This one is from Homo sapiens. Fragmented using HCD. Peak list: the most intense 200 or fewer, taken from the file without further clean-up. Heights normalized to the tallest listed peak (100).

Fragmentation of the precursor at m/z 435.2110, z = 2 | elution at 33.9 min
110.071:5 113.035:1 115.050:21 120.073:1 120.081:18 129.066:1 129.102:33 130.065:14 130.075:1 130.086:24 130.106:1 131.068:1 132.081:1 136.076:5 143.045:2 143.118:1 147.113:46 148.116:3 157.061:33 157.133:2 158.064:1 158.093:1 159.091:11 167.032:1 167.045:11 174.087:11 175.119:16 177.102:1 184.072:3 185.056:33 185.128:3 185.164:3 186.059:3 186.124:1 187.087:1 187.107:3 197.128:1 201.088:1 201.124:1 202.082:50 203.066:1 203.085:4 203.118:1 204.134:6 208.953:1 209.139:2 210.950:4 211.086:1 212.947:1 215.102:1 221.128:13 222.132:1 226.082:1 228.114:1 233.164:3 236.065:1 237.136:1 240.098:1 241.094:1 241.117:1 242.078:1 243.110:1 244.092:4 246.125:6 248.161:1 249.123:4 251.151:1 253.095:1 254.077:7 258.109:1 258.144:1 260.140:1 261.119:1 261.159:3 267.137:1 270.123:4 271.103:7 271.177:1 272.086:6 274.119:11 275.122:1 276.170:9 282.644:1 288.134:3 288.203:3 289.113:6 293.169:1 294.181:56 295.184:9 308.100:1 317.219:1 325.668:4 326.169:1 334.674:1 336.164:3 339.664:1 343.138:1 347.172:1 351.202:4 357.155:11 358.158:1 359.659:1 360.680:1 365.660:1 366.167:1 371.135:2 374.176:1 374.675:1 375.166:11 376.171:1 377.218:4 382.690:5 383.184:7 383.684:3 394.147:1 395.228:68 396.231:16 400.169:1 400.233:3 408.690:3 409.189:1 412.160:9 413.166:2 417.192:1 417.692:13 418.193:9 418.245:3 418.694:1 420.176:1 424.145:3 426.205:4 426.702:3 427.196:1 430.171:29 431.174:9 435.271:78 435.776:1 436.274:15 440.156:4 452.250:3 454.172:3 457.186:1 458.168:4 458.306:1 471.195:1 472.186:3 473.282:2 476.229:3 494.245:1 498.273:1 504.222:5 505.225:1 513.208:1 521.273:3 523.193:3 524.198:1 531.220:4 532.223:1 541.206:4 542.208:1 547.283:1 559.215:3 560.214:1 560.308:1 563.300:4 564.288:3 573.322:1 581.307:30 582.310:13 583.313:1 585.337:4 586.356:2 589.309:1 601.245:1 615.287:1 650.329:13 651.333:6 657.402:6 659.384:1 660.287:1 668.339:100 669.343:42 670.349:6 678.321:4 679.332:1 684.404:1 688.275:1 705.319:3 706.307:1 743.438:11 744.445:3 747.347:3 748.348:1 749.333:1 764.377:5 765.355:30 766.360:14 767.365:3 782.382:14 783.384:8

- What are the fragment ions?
  y(1): 147.113
y(2): 294.181
y(3): 395.228
y(4): 581.307
y(5): 668.339
y(5)++: 334.674
y(6): 782.382
b(2): 202.082
b(3): 289.113
y(1)-H2O: 129.102
y(1)-NH3: 130.086
y(2)-H2O: 276.170
y(3)-H2O: 377.218
y(4)-H2O: 563.300
y(4)-NH3++: 282.644
y(5)-H2O: 650.329
y(5)-H2O++: 325.668
y(6)-H2O: 764.377
y(6)-NH3: 765.355
y(6)-H2O++: 382.690
y(6)-NH3++: 383.184
b(2)-H2O: 184.072
b(2)-NH3: 185.056
b(3)-H2O: 271.103
b(3)-NH3: 272.086
b(4)-H2O: 457.186
b(4)-NH3: 458.168
b(5)-NH3: 559.215
a(2): 174.087
a(3): 261.119
precursor-H2O++: 426.205
int TF-CO: 221.128
int SW-CO: 246.125
int TF: 249.123
int WT-CO: 260.140
int WT-H2O: 270.123
int SW: 274.119
int WT: 288.134
int SWT-H2O: 357.155
int SWT: 375.166
imm(F): 120.081
imm(W): 159.091
y(1) 13C: 148.116
b(2)-NH3 13C: 186.059
b(2) 13C: 203.085
int TF-CO 13C: 222.132
int SW 13C: 275.122
y(2) 13C: 295.184
y(5)-H2O++ 13C: 326.169
int SWT-H2O 13C: 358.158
int SWT 13C: 376.171
y(6)-NH3++ 13C: 383.684
y(3) 13C: 396.231
b(5)-NH3 13C: 560.214
y(4) 13C: 582.310
y(4) 13C2: 583.313
y(5)-H2O 13C: 651.333
y(5) 13C: 669.343
y(5) 13C2: 670.349
y(6)-NH3 13C: 766.360
y(6)-NH3 13C2: 767.365
y(6) 13C: 783.384

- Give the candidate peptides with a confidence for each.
  SNSWTFK
How sure: confident